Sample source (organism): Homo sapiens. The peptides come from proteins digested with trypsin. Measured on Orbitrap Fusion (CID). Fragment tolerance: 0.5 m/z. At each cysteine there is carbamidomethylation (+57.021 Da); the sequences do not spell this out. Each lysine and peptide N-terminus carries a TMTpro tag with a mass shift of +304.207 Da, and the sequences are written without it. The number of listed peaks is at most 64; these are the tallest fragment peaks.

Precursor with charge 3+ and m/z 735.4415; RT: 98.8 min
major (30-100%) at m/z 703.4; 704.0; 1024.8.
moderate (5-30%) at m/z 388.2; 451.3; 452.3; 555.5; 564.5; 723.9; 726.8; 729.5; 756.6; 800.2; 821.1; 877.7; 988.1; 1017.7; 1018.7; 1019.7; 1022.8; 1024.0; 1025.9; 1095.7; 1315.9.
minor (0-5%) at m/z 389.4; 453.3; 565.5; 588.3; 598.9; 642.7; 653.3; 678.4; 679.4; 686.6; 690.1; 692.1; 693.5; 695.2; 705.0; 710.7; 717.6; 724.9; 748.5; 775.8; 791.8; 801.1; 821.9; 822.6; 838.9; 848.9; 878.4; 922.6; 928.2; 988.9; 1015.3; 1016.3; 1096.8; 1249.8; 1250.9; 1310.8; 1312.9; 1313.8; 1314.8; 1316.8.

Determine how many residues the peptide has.
The peptide is 12 residues long.

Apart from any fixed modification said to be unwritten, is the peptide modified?
No, nothing to report.

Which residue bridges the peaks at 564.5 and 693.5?
The step is 129.0; glutamate (E) has residue mass 129.0 and matches it.

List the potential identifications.
#1 SGLKDSSVEELK | 99%

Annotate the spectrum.
451.3 y1 | 564.5 y2 | 693.5 y3 | 822.6 y4 | 1095.7 y7 | 555.5 b5^2 | 598.9 b6^2 | 692.1 b8^2 | 756.6 b9^2 | 821.1 b10^2 | 877.7 b11^2 | 565.5 y2 M+1 | 1096.8 y7 M+1

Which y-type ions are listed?
y1, y2, y3, y4 and y7.

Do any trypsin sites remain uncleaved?
Missed cleavage count: 1; located after K4.

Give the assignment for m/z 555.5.
Ion: b5^2. m/z: 555.5. Corresponds to the first 5 residues (SGLKD), charge 2+.

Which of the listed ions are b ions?
b5, b6, b8, b9, b10 and b11.